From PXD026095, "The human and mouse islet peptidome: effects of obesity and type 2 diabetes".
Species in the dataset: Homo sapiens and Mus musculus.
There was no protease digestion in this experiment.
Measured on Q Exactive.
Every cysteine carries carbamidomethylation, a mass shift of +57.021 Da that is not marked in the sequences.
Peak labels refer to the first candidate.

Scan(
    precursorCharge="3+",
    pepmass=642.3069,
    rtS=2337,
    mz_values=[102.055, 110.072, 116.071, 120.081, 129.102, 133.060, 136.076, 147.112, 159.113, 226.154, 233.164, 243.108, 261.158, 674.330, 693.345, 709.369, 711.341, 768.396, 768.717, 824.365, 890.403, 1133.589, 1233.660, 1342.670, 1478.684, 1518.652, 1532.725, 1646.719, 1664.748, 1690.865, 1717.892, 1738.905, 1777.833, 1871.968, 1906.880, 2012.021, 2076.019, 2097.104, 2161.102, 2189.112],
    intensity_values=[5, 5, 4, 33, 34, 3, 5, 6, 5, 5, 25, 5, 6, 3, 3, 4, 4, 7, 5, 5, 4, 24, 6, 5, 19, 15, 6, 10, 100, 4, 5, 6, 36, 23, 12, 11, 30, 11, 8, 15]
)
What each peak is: 147.11 y1 +K, 711.34 y11(2+), 1478.68 y12 +G, 1664.75 y14 +GE, 1777.83 y15 +L, 261.16 b2 +FL, 1532.73 b13, 129.10 y1-H2O, 824.37 y14-NH3(2+), 233.16 a2, 243.11 internal-NQ, 102.06 imm(E), 110.07 imm(H), 120.08 imm(F)
Peptide matches:
1. FLGEGHHRVQENQMDK: 0.90
Elemental formula: C81H125N27O26S
Theoretical neutral mass: 1923.9010 Da
Precursor mass error: -1.1 ppm
Protein's organism: Homo sapiens
Stretches of unproven order: G3-E4, H6-Q13, M14-D15